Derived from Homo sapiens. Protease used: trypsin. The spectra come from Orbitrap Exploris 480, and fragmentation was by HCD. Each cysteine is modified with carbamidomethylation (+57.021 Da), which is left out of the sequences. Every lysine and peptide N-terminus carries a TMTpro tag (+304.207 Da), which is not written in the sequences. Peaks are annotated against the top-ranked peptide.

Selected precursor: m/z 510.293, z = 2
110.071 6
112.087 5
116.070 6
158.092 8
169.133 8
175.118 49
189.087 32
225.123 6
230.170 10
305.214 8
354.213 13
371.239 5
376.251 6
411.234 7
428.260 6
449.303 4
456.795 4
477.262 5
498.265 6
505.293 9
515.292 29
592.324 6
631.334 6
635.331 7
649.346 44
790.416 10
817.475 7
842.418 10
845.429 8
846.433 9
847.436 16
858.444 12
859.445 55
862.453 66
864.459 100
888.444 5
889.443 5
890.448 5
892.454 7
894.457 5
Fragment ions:
175.118	y1 +R
371.239	y3 +PV
428.260	y4 +G
515.292	y5 +S
376.251	b1 +A
505.293	b2 +Q(+0.98)
592.324	b3 +S
649.346	b4 +G
158.092	y1-NH3
354.213	y3-NH3
411.234	y4-NH3
498.265	y5-NH3
631.334	b4-H2O
112.087	imm. R-NH3
305.214	whole tag
Top hit: AQ(+0.98)SGPVR
P(correct): 99%
Runners-up: nothing close
Modified residues: deamidation on Q2; Calculated mass: 1018.5732 Da; Matched intensity: 33%; Cleavages seen: 5 of 6; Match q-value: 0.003; Observed mass: 1018.571 Da